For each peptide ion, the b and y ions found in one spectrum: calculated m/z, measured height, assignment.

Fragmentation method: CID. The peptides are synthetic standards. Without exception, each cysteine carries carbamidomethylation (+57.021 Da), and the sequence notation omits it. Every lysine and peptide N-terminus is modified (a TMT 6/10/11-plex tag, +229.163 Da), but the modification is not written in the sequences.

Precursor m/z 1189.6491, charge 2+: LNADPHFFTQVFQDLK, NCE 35
343.254	2	b1
376.276	4	y1
457.297	6	b2
489.360	16	y2
528.334	4	b3
604.387	4	y3
643.361	100	b4
732.445	4	y4
868.472	7	y12++
877.473	6	b6
879.514	13	y5
887.959	8	b13++
945.473	2	b14++
978.582	5	y6
1002.015	2	b15++
1018.526	2	y15++
1024.541	7	b7
1106.641	4	y7
1171.610	5	b8
1207.688	7	y8
1272.657	1	b9
1354.757	11	y9
1400.716	3	b10
1499.784	4	b11
1501.825	9	y10
1638.884	2	y11
1646.853	2	b12
1735.937	82	y12
1774.911	2	b13
1850.964	1	y13
1889.938	9	b14

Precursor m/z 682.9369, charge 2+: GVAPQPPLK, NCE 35
287.192	22	b1
342.236	6	y4++
376.276	31	y1
386.260	66	b2
454.792	2	y6++
457.297	100	b3
489.360	12	y2
490.311	5	y7++
554.350	6	b4
586.413	44	y3
683.465	2	y4
779.461	2	b6
811.524	3	y5
908.577	78	y6
979.614	24	y7
989.598	9	b8
1078.682	2	y8

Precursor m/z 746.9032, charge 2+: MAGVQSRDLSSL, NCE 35
361.211	15	b1
432.248	9	b2
453.238	2	y8++
480.268	11	b7++
489.269	28	b3
502.772	5	y9++
531.283	1	y10++
534.277	1	y5
537.782	69	b8++
566.801	1	y11++
588.338	16	b4
594.324	12	b9++
637.840	14	b10++
681.356	35	b11++
690.378	100	y6
716.396	29	b5
777.410	6	y7
803.428	5	b6
905.469	9	y8
959.529	1	b7
1004.537	4	y9
1061.559	16	y10
1074.556	1	b8
1132.596	21	y11
1187.640	1	b9
1274.672	1	b10

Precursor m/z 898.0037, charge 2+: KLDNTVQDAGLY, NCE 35
565.353	5	b6++
587.428	3	b1
629.382	14	b7++
666.309	3	y6
686.895	100	b8++
700.512	2	b2
722.414	33	b9++
750.925	65	b10++
765.378	2	y7
807.467	77	b11++
815.539	21	b3
866.425	9	y8
980.468	3	y9
1030.630	3	b5
1129.698	10	b6
1257.757	5	b7
1372.784	2	b8
1443.821	1	b9

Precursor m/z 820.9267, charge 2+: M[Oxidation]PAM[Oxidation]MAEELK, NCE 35
376.276	52	y1
377.206	66	b1
474.258	1	b2
475.265	3	y6++
489.360	59	y2
545.295	7	b3
548.783	3	y7++
584.301	2	y8++
618.402	38	y3
692.331	3	b4
894.409	20	b6
1023.451	15	b7
1096.558	7	y7
1152.494	30	b8
1167.595	2	y8
1264.648	100	y9
1265.578	66	b9

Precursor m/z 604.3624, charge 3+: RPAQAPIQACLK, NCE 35
277.684	1	b3++
325.199	5	y3++
341.714	10	b4++
360.717	2	y4++
376.276	59	y1
377.232	26	b5++
386.271	12	b1
424.747	5	y5++
425.758	23	b6++
481.289	3	y6++
482.301	31	b7++
483.324	25	b2
489.360	54	y2
529.815	23	y7++
546.330	100	b8++
554.361	3	b3
565.334	8	y8++
581.848	72	b9++
649.390	65	y3
661.864	61	b10++
664.882	4	y10++
682.420	6	b4
713.408	10	y11++
718.406	23	b11++
720.428	72	y4
753.457	21	b5
848.486	25	y5
850.510	4	b6
961.570	5	y6
963.594	16	b7
1058.623	9	y7
1091.652	4	b8
1129.660	3	y8
1162.689	3	b9

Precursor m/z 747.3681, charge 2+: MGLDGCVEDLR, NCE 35
288.203	68	y2
361.211	4	b1
403.230	5	y3
418.232	4	b2
531.316	7	b3
532.273	2	y4
631.341	2	y5
646.343	72	b4
703.365	6	b5
848.393	64	y7
863.395	8	b6
962.464	7	b7
963.420	8	y8
1076.504	2	y9
1091.506	9	b8
1133.526	10	y10
1206.533	100	b9
1319.617	4	b10

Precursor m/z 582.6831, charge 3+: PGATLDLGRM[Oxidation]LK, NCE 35
376.276	10	y1
481.805	86	y6++
555.827	10	b9++
556.329	10	b4
784.440	100	b6

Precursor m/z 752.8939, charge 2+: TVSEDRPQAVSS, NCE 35
331.218	26	b1
363.187	1	y4
430.286	22	b2
459.248	18	b6++
491.246	4	y5
494.738	5	y9++
507.775	9	b7++
517.318	16	b3
538.254	2	y10++
571.804	16	b8++
588.299	18	y6
607.322	44	b9++
646.361	71	b4
656.857	100	b10++
700.373	89	b11++
761.388	94	b5
859.427	88	y8
917.489	29	b6
988.469	15	y9
1014.542	5	b7
1075.501	49	y10
1142.600	2	b8
1174.570	43	y11
1213.637	2	b9
1312.706	7	b10

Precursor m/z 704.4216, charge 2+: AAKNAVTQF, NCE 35
294.145	2	y2
301.207	8	b1
372.244	3	b2
395.193	6	y3
422.276	17	b4++
457.795	60	b5++
494.261	10	y4
507.329	91	b6++
557.853	75	b7++
565.298	2	y5
621.882	100	b8++
679.341	2	y6
729.502	6	b3
843.545	6	b4
914.582	12	b5
1013.651	34	b6
1036.599	6	y7
1107.636	10	y8
1114.698	15	b7

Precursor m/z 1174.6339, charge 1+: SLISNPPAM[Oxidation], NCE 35
430.286	8	b2
431.196	16	y4
543.370	20	b3
545.239	2	y5
630.402	16	b4
744.445	100	b5
745.355	15	y7
841.498	16	b6
938.551	1	b7
1009.588	23	b8